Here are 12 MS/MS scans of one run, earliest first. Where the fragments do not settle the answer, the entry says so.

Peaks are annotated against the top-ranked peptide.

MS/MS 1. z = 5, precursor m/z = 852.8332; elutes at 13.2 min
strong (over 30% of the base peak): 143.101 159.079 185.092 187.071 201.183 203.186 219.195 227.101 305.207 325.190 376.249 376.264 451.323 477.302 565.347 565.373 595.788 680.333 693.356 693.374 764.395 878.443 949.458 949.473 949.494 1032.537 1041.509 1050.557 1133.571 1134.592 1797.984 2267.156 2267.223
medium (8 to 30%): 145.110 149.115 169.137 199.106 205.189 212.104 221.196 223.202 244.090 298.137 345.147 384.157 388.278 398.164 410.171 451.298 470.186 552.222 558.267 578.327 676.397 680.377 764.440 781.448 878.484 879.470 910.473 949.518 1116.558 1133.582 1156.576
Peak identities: 451.323 y1, 680.377 y3, 781.448 y4, 910.473 y5, 1041.509 y6, 1797.984 y10, 2267.156 y15, 376.249 b1, 477.302 b2, 693.374 b4, 764.395 b5, 878.443 b6, 949.494 b7, 1050.557 b8, 1032.537 b8-H2O, 1133.571 b9-H2O, 244.090 GAD internal, 298.137 PEA internal, 470.186 PEAGD internal
Best match: [iTRAQ8plex]-ATTDANATTGADAAGEN[Deamidated]GVPEAGDK[iTRAQ8plex]PVQMETDNK[iTRAQ8plex] 40%; or [iTRAQ8plex]-ATTDANATTGADAAGENGVPEAGDK[iTRAQ8plex]PVQMETDNK[iTRAQ8plex] at M+1 30%; or [iTRAQ8plex]-ATTDANATTGADAAGENGVPEAGDK[iTRAQ8plex]PVQ[Deamidated]METDNK[iTRAQ8plex] 15%

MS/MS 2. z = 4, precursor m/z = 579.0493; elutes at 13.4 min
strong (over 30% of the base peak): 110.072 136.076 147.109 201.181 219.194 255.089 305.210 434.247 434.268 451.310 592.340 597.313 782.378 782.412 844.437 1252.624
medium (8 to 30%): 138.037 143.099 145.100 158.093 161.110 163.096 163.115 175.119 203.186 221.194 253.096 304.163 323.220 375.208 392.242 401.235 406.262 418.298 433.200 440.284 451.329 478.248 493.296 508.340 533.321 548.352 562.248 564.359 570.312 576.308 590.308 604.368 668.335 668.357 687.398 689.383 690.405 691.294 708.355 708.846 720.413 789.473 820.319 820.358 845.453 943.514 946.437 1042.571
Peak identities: 175.119 y1, 304.163 y2, 433.200 y3, 562.248 y4, 691.294 y5, 820.319 y6, 1252.624 y7, 708.355 y8++, 434.247 b1, 597.313 b2, 668.357 b3, 782.412 b4, 158.093 y1-NH3, 406.262 a1, 136.076 immonium Y
Best match: [iTRAQ8plex]-EYANIYK[iTRAQ8plex]EEEEER at M+3 98%
Monoisotopic mass: 2309.1637 Da

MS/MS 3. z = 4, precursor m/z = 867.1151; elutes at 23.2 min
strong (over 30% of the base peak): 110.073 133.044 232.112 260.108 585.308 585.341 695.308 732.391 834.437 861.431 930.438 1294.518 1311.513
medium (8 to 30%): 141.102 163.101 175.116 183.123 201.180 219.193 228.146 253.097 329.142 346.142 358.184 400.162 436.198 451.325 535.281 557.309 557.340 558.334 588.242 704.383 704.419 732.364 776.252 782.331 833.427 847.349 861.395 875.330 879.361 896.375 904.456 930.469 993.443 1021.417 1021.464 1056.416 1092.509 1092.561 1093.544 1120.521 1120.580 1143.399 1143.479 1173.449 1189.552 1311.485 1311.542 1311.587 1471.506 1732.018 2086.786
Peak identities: 175.116 y1, 436.198 y3, 695.308 y5, 782.331 y6, 896.375 y7, 1056.416 y8, 1311.513 y11, 2086.786 y17, 1173.449 y19++, 228.146 b2, 163.101 b3++, 585.308 b5, 732.391 b6, 861.431 b7, 1021.464 b8, 1120.521 b9, 879.361 y7-NH3, 1294.518 y11-NH3, 358.184 b6-NH3++, 400.162 FDH internal, 110.073 immonium H, 133.044 immonium C(cam)
Best match: RAPPYFEC[Carbamidomethyl]VC[Carbamidomethyl]VDTFDHC[Carbamidomethyl]PASC[Carbamidomethyl]NSC[Carbamidomethyl]VC[Carbamidomethyl]TR 99%
Monoisotopic mass: 3464.3923 Da; Mass error: +11.2 ppm

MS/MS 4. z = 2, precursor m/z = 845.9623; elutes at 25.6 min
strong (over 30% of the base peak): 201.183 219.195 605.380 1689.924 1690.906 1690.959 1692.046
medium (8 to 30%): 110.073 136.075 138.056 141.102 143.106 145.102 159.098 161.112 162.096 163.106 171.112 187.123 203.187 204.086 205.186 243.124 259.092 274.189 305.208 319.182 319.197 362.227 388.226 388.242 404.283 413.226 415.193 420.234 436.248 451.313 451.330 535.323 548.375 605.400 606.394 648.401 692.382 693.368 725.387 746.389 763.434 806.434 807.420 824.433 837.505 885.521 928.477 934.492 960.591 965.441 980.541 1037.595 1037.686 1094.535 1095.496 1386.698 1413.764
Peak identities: 274.189 y2, 388.226 y3, 928.477 y8, 436.248 b1, 535.323 b2, 648.401 b3, 763.434 b4, 1690.906 precursor, 305.208 tag ion
Best match: [iTRAQ8plex]-MVLDQLSPN[Deamidated]NVR 55%; or [iTRAQ8plex]-MVLDQ[Deamidated]LSPNNVR 5%

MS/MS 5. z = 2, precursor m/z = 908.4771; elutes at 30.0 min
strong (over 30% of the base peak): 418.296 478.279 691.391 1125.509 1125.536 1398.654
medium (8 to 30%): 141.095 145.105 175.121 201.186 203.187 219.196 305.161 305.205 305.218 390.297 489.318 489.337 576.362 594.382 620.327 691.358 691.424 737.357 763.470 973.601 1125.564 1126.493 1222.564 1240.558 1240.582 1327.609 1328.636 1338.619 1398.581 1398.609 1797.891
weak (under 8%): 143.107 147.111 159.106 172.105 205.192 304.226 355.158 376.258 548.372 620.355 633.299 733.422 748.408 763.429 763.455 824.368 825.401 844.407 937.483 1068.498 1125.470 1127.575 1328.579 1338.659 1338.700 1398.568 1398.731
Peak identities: 175.121 y1, 478.279 y4, 737.357 y7, 937.483 y9, 1068.498 y10, 1125.536 y11, 1240.558 y12, 1327.609 y13, 1398.654 y14, 418.296 b1, 489.337 b2, 576.362 b3, 691.391 b4, 748.408 b5, 1338.659 b11, 305.161 y2-NH3, 1222.564 y12-H2O, 390.297 a1, 548.372 a3
Best match: [iTRAQ8plex]-LASN[Deamidated]GMLSGSDGVFR 90%
Monoisotopic mass: 1814.9140 Da; Mass error: +14.1 ppm

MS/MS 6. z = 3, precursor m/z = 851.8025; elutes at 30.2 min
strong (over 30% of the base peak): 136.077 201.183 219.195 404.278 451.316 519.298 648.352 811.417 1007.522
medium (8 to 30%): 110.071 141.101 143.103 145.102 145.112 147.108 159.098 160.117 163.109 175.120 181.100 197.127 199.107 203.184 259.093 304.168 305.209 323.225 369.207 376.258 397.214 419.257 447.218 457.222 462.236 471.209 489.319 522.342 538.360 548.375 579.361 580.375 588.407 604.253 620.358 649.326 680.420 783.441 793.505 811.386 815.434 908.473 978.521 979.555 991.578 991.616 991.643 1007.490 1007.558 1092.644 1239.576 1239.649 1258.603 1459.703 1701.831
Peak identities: 451.316 y1, 680.420 y4, 793.505 y5, 991.616 y7, 1092.644 y8, 404.278 b1, 519.298 b2, 648.352 b3, 811.417 b4, 908.473 b5, 1007.522 b6, 1459.703 b10, 620.358 a3, 136.077 immonium Y, 305.209 tag ion
Best match: [iTRAQ8plex]-VDEYPVYSMATPTITGAK[iTRAQ8plex] at M+2 99%
Monoisotopic mass: 2550.3501 Da

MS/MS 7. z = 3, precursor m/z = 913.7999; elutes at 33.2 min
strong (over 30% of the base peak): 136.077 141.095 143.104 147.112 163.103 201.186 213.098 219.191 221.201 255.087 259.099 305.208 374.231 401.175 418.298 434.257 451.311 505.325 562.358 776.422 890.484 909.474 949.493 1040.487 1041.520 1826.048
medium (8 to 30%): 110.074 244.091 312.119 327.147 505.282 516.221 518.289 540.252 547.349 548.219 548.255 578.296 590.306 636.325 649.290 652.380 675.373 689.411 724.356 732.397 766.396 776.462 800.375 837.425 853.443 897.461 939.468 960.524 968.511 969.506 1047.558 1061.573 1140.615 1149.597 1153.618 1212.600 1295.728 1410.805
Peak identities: 724.356 y6, 939.468 y8, 1040.487 y9, 505.325 b2, 562.358 b3, 890.484 b6, 136.077 immonium Y, 305.208 tag ion
Best match: [iTRAQ8plex]-SLGVDNYSPNSFITSQGYELSR at M+1 40%; or [iTRAQ8plex]-SLGVDNYSPN[Deamidated]SFITSQGYELSR 35%

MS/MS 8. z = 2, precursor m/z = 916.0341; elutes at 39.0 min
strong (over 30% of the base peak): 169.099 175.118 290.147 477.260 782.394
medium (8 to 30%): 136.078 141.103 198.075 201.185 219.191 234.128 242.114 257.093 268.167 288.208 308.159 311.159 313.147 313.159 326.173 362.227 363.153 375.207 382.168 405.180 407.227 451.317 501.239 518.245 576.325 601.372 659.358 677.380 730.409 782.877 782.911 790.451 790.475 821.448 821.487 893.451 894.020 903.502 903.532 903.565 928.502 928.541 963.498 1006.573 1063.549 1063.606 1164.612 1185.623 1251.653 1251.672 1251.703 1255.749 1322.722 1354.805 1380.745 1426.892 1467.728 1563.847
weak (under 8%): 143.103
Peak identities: 175.118 y1, 290.147 y2, 405.180 y3, 730.409 y6, 928.502 y8, 1255.749 y11, 1354.805 y12, 477.260 b2, 576.325 b3, 677.380 b4, 790.451 b5, 903.532 b6, 1426.892 b11, 501.239 y4-NH3, 407.227 y7-H2O++, 659.358 b4-H2O
Best match: [iTRAQ8plex]-GDVTILPTLVIN[Deamidated]DR 99%
Monoisotopic mass: 1830.0405 Da; Mass error: +7.2 ppm

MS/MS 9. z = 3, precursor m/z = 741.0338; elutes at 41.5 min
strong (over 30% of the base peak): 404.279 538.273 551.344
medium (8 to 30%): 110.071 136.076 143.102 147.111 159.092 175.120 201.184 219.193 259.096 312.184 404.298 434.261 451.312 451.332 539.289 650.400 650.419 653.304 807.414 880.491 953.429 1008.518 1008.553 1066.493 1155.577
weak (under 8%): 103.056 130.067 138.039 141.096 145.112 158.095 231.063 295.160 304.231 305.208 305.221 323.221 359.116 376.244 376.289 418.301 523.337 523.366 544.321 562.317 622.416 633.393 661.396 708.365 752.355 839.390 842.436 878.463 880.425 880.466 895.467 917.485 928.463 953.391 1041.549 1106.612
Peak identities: 175.120 y1, 312.184 y2, 538.273 y4, 653.304 y5, 839.390 y6, 953.429 y7, 1066.493 y8, 404.279 b1, 551.344 b2, 650.419 b3, 880.466 b5, 1008.518 b6, 1155.577 b7, 158.095 y1-NH3, 376.289 a1, 622.416 a3, 231.063 N[Deamidated]D internal, 110.071 immonium H, 159.092 immonium W
Best match: [iTRAQ8plex]-VFVN[Deamidated]DQFLNWDPEHR 90%; or [iTRAQ8plex]-VFVNDQ[Deamidated]FLNWDPEHR 5%
Monoisotopic mass: 2220.0907 Da; Mass error: -5.0 ppm

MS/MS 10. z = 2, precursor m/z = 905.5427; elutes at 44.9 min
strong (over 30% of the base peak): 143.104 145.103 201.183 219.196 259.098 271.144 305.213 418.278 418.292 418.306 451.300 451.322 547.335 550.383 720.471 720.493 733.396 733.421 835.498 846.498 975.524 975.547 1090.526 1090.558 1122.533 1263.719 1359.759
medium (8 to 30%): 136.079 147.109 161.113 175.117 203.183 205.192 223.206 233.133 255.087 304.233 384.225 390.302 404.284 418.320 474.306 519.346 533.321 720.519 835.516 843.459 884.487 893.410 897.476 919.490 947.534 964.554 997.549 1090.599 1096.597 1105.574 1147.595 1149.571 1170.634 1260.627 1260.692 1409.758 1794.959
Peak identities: 451.322 y1, 550.383 y2, 720.493 y4, 835.516 y5, 964.554 y6, 1263.719 y8, 418.292 b1, 547.335 b2, 733.421 b3, 846.498 b4, 975.547 b5, 1090.558 b6, 1147.595 b7, 1260.692 b8, 1359.759 b9, 947.534 y6-NH3, 390.302 a1, 519.346 a2, 305.213 tag ion
Best match: [iTRAQ8plex]-LEWLEN[Deamidated]GIVK[iTRAQ8plex] 90%
Monoisotopic mass: 1809.0498 Da; Mass error: +11.6 ppm

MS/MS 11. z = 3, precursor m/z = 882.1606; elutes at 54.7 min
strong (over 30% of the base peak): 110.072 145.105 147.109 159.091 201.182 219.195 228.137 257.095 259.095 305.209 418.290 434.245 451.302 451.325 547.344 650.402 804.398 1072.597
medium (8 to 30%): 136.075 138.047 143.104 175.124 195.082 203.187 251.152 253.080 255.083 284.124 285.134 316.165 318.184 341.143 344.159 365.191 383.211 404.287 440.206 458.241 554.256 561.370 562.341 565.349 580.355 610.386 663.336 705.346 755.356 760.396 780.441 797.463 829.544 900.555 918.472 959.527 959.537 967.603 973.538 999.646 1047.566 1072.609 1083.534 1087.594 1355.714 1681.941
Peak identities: 451.325 y1, 650.402 y3, 967.603 y6, 251.152 b2, 365.191 b3, 804.398 b7, 1087.594 b10, 561.370 y2-H2O, 562.341 y2-NH3, 780.441 y4-NH3, 344.159 b6-H2O++, 110.072 immonium H
Best match: IHNPENVLLGFLGGSEGLFAQK[iTRAQ8plex] 65%

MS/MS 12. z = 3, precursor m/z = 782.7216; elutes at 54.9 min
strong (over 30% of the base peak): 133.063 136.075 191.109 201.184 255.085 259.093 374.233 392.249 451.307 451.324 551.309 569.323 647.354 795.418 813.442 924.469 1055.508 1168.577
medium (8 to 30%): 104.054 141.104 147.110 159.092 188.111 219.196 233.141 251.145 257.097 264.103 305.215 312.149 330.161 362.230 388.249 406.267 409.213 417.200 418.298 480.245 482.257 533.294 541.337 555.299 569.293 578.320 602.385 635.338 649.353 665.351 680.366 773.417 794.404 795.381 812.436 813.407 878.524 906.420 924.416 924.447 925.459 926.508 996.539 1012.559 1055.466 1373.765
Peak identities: 133.063 y1, 264.103 y2, 406.267 b1, 569.323 b2, 795.418 b4, 924.469 b5, 1055.508 b6, 1168.577 b7, 551.309 b2-H2O, 541.337 a2, 417.200 STID internal, 104.054 immonium M, 136.075 immonium Y, 305.215 tag ion
Best match: [iTRAQ8plex]-TYPEEMIQTGISTIDVMN 90%
Monoisotopic mass: 2345.1438 Da; Mass error: -0.3 ppm

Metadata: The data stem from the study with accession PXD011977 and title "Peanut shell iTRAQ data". The sample originates from Arachis hypogaea. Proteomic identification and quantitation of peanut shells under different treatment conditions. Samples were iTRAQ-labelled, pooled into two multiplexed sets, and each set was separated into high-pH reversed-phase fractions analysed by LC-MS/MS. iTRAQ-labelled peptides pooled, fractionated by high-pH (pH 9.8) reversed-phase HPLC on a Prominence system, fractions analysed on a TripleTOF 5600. Cleaved with trypsin. Instrument of acquisition: TripleTOF 5600.